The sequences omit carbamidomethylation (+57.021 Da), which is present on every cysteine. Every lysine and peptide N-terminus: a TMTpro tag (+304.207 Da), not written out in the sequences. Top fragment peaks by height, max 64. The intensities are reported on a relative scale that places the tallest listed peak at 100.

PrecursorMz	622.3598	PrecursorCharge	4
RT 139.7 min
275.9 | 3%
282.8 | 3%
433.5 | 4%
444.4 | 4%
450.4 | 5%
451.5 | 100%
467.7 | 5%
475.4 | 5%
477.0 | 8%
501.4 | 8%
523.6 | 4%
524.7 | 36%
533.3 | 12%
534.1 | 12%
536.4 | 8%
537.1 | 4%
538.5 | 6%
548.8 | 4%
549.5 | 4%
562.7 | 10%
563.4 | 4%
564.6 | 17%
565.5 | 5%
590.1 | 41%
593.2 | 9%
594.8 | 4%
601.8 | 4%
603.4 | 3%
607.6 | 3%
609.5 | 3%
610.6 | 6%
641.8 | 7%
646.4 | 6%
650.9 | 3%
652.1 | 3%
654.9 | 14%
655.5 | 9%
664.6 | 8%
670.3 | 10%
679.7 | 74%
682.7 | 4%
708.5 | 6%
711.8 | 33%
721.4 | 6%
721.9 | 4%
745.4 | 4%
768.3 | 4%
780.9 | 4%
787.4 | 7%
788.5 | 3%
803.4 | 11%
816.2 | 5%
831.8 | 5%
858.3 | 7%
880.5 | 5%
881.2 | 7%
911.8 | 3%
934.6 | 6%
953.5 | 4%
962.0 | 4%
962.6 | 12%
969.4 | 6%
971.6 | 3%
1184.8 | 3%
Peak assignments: 451.5 = y(1) +K | 564.6 = y(2) +L | 562.7 = y(7)^2 | 654.9 = y(9)^2 +AN | 711.8 = y(10)^2 +L | 603.4 = b(3) +VQA | 477.0 = b(6)^2 +FDS | 533.3 = b(7)^2 +L | 590.1 = b(8)^2 +L | 816.2 = b(13)^2 | 880.5 = b(14)^2 +E | 565.5 = y(2) 13C
Call: VQAFDSLLANPVAEYLK [90%]
PTMs: only the fixed ones | Calculated monoisotopic mass: 2485.4078 Da | Backbone bonds with an ion: 9 of 16 | Source protein: Adenylyl cyclase-associated protein 1 (Cap1, P40124) | Position in protein: 43-59 | Specificity: one end was not made by the enzyme | Order taken from the database: V1-A3, F4-S6, A9-N10, P11-A13

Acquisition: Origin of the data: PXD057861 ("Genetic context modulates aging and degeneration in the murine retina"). The sample originates from Mus musculus. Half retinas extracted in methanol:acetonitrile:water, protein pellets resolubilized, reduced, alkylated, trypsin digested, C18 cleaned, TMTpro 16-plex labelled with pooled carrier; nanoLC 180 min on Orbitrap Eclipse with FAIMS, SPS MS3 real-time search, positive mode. Recorded for this sample: material: retina; mixed conditions: nine mouse strains at 4, 12 and 18 months, both sexes, plus pooled carrier channel. The digest was prepared with trypsin. Mass spectrometer: Orbitrap Eclipse. Fragmentation method: CID. Low-resolution MS/MS; allow 0.5 m/z on fragment masses.